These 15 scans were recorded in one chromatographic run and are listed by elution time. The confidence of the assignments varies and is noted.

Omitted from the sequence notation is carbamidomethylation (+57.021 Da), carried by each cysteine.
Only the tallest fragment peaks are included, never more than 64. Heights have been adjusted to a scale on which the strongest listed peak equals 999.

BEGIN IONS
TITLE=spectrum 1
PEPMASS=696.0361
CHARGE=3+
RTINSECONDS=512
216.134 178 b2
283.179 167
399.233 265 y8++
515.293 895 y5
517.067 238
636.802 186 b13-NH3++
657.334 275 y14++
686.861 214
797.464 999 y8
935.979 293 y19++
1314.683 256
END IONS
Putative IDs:
1) SKSVENKPSSGSTPGKPAATR 60%
2) something else 40%

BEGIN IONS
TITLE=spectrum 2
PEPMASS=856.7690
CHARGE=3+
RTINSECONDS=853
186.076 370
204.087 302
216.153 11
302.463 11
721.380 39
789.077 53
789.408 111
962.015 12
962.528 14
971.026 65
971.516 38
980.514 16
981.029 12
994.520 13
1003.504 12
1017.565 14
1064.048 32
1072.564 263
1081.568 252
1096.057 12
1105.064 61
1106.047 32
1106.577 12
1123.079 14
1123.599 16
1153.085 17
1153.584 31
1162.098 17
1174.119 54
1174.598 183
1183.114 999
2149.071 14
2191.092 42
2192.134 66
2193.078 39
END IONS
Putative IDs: no peptide assigned

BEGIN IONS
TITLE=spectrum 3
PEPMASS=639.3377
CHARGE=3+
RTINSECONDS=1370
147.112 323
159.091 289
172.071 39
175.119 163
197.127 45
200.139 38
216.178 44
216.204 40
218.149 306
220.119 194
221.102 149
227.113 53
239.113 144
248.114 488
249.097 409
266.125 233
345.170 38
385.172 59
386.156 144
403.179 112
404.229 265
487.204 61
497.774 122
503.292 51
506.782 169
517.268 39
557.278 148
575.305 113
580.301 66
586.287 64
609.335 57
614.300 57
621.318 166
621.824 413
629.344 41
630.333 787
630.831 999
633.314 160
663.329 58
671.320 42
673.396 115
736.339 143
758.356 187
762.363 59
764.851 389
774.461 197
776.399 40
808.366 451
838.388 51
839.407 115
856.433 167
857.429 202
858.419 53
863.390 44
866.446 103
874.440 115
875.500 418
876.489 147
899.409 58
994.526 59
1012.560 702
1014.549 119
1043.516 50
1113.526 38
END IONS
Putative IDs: unidentified

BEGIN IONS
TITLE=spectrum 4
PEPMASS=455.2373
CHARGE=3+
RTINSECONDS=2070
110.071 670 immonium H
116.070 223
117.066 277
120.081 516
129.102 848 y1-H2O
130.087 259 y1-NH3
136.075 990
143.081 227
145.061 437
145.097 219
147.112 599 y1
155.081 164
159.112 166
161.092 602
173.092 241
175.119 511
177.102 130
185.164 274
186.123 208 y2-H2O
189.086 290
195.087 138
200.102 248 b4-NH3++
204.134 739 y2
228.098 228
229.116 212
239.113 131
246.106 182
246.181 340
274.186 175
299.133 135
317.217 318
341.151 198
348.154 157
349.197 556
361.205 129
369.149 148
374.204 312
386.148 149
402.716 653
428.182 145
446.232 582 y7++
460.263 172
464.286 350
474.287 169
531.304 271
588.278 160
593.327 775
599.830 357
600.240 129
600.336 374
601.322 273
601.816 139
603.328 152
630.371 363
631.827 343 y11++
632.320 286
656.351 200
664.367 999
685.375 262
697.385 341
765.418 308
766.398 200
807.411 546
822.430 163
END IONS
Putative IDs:
1) TGRTGHWLNHGK 80%
2) AQTATPGGDTIFGK 5%
3) something else 15%
More than one peptide fits the precursor and some of the fragments.
Likely also present: SGTAEFLGK (2+, m/z 455.24): 145.061 (b2); 246.106 (b3); 317.217 (y3); 464.286 (y4); 593.327 (y5); 664.367 (y6); 765.418 (y7); 822.430 (y8)

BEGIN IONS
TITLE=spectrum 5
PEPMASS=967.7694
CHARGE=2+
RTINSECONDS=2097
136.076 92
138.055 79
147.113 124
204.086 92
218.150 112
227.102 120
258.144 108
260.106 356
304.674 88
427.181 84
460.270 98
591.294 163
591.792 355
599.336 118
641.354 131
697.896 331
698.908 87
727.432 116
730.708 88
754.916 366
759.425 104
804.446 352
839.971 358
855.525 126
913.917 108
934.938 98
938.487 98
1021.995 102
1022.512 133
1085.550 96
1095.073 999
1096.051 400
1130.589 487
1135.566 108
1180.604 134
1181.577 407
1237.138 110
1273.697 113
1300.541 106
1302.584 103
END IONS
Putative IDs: no peptide assigned

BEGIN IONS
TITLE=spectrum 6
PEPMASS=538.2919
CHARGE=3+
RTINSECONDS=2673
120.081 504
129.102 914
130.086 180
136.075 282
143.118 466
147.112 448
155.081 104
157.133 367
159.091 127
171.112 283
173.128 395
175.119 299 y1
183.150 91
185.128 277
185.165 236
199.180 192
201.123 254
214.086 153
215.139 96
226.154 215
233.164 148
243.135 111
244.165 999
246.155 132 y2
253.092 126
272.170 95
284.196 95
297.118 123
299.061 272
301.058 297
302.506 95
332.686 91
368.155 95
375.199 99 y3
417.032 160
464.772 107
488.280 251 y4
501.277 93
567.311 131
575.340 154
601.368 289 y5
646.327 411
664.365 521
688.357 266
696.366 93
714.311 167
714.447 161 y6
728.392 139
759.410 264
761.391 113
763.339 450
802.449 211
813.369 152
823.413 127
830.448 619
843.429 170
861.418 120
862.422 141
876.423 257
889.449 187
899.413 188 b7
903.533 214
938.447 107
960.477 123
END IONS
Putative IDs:
1) LREENQELLLEAR 85%
2) something else 15%
Precursor error: -2.6 ppm

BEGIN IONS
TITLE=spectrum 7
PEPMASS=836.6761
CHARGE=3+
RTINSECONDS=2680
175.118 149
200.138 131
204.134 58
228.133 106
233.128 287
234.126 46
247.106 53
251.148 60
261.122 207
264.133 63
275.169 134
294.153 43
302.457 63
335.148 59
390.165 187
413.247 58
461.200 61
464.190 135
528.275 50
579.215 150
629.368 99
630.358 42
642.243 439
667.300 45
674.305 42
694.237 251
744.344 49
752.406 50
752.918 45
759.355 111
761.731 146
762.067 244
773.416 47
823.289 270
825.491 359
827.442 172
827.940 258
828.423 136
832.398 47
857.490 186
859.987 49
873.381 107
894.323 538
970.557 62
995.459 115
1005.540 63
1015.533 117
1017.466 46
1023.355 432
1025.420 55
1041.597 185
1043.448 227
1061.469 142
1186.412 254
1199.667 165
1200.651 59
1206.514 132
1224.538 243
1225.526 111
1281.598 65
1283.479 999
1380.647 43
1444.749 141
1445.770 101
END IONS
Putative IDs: unidentified

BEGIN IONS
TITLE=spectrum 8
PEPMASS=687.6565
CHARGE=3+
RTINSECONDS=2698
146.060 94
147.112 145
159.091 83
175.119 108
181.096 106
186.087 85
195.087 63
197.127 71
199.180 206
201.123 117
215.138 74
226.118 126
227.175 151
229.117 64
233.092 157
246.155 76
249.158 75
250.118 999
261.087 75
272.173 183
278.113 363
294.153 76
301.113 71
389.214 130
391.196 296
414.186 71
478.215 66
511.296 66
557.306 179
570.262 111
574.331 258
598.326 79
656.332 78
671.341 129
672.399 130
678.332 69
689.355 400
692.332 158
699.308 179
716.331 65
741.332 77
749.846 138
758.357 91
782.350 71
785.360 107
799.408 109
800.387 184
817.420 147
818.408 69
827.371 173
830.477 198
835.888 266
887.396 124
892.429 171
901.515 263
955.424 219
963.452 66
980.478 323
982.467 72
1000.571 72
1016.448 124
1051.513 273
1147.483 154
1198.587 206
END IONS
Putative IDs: no confident match

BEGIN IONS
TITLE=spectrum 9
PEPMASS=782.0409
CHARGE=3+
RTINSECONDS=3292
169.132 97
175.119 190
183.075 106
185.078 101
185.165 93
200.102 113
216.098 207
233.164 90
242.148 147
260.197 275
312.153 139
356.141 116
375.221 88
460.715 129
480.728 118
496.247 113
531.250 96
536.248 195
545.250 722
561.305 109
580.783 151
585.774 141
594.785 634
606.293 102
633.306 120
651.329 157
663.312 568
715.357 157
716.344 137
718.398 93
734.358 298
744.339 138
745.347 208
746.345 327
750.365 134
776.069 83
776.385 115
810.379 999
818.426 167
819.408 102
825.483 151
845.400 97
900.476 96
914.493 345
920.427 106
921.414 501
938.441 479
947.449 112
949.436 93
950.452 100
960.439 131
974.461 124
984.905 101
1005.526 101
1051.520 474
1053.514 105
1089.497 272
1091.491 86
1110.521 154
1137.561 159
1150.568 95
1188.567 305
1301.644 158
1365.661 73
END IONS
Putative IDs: none found

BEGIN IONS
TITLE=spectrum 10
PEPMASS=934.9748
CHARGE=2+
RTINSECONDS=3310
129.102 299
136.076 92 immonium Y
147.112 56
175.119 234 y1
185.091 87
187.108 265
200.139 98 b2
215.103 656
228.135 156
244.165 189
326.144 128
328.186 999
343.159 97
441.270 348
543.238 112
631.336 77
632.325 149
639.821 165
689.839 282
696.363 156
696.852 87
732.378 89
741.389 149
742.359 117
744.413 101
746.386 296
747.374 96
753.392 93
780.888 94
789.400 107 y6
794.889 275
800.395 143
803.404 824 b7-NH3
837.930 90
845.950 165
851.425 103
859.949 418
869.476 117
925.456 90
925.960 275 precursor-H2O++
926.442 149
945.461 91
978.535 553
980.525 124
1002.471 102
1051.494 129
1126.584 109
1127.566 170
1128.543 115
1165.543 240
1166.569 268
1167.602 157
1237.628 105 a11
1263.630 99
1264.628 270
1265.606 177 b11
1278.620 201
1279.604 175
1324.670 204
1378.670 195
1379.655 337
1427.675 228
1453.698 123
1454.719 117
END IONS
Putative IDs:
1) KAEQSLYYPNACRLR 40%
2) something else 60%

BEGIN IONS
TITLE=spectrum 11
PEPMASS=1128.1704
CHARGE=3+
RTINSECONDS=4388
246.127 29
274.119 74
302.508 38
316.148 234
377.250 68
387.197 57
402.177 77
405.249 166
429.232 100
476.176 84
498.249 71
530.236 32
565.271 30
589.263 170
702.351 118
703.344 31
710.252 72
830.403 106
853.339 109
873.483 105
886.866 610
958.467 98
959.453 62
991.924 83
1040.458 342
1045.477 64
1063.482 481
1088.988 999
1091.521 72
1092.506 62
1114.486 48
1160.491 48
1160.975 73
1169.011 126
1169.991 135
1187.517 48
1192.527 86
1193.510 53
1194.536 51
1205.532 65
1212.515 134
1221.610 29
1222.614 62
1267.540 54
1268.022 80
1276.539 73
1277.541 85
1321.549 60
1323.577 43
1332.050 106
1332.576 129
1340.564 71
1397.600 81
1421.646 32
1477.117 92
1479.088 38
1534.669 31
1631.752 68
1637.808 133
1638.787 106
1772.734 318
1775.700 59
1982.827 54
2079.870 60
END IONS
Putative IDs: no reliable match
Part of the spectrum fits: SDIICLQQSCPPPIPGCHEEPIGGFCCPR (3+, m/z 1127.84): 316.148 (b3); 429.232 (b4); 589.263 (b5); 702.351 (b6); 830.403 (b7); 853.339 (y7); 958.467 (b8); 1063.482 (y9); 1192.527 (y10); 1205.532 (b10); 1772.734 (y15)

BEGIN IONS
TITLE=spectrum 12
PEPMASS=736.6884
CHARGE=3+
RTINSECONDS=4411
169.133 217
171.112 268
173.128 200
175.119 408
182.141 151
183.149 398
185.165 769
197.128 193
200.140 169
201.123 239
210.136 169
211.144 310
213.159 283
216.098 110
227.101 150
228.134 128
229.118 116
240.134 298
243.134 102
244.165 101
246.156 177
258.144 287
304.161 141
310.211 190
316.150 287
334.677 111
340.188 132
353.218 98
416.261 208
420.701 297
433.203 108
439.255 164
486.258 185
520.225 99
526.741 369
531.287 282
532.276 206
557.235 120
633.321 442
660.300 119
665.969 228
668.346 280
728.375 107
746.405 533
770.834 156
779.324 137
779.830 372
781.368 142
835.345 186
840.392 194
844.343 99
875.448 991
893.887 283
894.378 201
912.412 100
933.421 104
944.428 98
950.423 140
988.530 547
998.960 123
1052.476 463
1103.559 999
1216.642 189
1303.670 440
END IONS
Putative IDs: unassigned

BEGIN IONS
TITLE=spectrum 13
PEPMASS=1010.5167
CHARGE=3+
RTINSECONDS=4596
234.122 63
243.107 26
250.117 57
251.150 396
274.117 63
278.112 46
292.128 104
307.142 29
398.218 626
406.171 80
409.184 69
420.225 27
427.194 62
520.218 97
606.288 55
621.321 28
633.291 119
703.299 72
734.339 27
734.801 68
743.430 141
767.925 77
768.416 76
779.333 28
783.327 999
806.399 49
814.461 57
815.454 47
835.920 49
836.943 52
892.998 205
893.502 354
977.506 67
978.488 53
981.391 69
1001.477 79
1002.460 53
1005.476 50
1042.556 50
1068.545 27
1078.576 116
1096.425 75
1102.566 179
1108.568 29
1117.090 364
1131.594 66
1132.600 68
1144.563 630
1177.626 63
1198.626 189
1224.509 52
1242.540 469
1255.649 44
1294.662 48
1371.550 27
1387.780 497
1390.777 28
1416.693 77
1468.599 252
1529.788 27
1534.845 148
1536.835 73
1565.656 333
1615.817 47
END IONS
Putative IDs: no reliable match

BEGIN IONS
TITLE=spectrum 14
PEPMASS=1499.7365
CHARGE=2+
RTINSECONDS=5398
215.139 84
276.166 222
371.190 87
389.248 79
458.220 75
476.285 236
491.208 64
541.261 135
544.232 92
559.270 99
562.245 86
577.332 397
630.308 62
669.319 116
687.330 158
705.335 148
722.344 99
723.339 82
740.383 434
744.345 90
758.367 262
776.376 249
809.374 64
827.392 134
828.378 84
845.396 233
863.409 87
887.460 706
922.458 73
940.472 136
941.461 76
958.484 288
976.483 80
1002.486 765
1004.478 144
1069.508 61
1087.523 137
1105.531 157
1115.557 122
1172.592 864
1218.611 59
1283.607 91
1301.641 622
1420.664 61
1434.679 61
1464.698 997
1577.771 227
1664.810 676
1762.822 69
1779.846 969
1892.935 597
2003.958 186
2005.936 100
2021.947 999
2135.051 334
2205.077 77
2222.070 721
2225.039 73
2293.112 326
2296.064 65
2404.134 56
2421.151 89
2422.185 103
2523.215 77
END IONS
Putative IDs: no peptide assigned
Part of the spectrum fits: TLSSSTQASIEIDSLYEGIDFYTSITR (2+, m/z 1499.23): 215.139 (b2); 276.166 (y2); 389.248 (y3); 476.285 (y4); 577.332 (y5); 776.376 (b8); 863.409 (b9); 887.460 (y7); 1002.486 (y8); 1105.531 (b11); 1172.592 (y10); 1301.641 (y11); 1464.698 (y12); 1664.810 (y14); 1779.846 (y15); 1892.935 (y16); 2135.051 (y18); 2293.112 (y20)

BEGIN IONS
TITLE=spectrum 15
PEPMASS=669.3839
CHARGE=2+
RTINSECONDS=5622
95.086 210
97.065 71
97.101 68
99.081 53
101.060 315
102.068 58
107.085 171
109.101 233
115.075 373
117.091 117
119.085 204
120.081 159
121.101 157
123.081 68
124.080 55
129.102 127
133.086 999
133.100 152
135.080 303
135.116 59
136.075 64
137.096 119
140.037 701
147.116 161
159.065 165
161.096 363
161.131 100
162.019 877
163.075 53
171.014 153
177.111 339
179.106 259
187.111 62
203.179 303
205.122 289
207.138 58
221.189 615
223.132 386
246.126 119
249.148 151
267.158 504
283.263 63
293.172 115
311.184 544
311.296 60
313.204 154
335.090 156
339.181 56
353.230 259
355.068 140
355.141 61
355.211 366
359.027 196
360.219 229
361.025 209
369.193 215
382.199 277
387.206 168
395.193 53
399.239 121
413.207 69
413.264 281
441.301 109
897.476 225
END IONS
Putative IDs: unknown

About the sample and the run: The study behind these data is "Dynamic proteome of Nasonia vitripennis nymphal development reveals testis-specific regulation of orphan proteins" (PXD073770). The sample under study is from Nasonia vitripennis. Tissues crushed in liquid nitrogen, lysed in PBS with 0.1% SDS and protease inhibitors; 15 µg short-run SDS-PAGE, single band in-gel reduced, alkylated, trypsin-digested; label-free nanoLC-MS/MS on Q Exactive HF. Digestion of the proteins employed trypsin. Measurements were performed with Q Exactive HF as the instrument.